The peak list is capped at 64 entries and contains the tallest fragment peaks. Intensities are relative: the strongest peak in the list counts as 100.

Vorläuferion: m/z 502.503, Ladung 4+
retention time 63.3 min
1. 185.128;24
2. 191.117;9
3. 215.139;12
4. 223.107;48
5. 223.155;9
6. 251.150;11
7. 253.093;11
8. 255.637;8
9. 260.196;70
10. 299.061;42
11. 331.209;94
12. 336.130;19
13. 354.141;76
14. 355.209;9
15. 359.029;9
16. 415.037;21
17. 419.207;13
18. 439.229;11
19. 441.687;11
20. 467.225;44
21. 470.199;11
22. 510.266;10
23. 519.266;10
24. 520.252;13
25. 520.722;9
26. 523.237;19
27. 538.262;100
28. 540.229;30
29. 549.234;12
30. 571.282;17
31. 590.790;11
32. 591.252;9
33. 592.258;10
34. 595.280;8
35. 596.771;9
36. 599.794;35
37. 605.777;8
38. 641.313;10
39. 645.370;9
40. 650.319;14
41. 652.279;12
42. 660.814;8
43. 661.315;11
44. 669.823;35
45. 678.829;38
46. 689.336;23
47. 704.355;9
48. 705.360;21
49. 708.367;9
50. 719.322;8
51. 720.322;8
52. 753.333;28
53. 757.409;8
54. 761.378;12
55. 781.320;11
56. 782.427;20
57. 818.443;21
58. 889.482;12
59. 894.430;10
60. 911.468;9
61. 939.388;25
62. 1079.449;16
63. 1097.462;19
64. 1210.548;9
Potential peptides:
- TDHIAIGTGTEEHRNDIK [99%]
Modifications: none
Source protein: Geranylgeranyl diphosphate reductase (bchP, Q8KAB0)
Position in protein: 207-224
Species: Chlorobaculum tepidum
Neutral mass: 2005.983 Da
Stretches of unproven order: T1-H3, T10-E11, R14-D16, I17-K18
Peak identities:
1. 185.128;24 int IA
2. 191.117;9 ?
3. 215.139;12 ?
4. 223.107;48 ?
5. 223.155;9 int HI-CO
6. 251.150;11 int HI
7. 253.093;11 int DH
8. 255.637;8 ?
9. 260.196;70 y2
10. 299.061;42 ?
11. 331.209;94 ?
12. 336.130;19 b3-H2O
13. 354.141;76 b3
14. 355.209;9 ?
15. 359.029;9 ?
16. 415.037;21 ?
17. 419.207;13 ?
18. 439.229;11 a4
19. 441.687;11 ?
20. 467.225;44 b4
21. 470.199;11 ?
22. 510.266;10 a5
23. 519.266;10 ?
24. 520.252;13 b5-H2O
25. 520.722;9 ?
26. 523.237;19 int HRND
27. 538.262;100 b5
28. 540.229;30 ?
29. 549.234;12 ?
30. 571.282;17 y9++
31. 590.790;11 y10-H2O++
32. 591.252;9 ?
33. 592.258;10 ?
34. 595.280;8 ?
35. 596.771;9 ?
36. 599.794;35 y10++
37. 605.777;8 ?
38. 641.313;10 y11-H2O++
39. 645.370;9 y5
40. 650.319;14 y11++
41. 652.279;12 ?
42. 660.814;8 ?
43. 661.315;11 ?
44. 669.823;35 y12-H2O++
45. 678.829;38 y12++
46. 689.336;23 ?
47. 704.355;9 ?
48. 705.360;21 ?
49. 708.367;9 b7
50. 719.322;8 ?
51. 720.322;8 ?
52. 753.333;28 ?
53. 757.409;8 ?
54. 761.378;12 ?
55. 781.320;11 ?
56. 782.427;20 y6
57. 818.443;21 ?
58. 889.482;12 ?
59. 894.430;10 ?
60. 911.468;9 y7
61. 939.388;25 ?
62. 1079.449;16 ?
63. 1097.462;19 ?
64. 1210.548;9 ?

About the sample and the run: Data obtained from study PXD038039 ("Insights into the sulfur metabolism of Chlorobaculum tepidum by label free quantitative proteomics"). The sample was prepared from Chlorobaculum tepidum TLS. Recorded for this sample: material: whole cell lysate; time: 20 hours post incubation. Protease for the digest: trypsin. The data were collected using HCD fragmentation.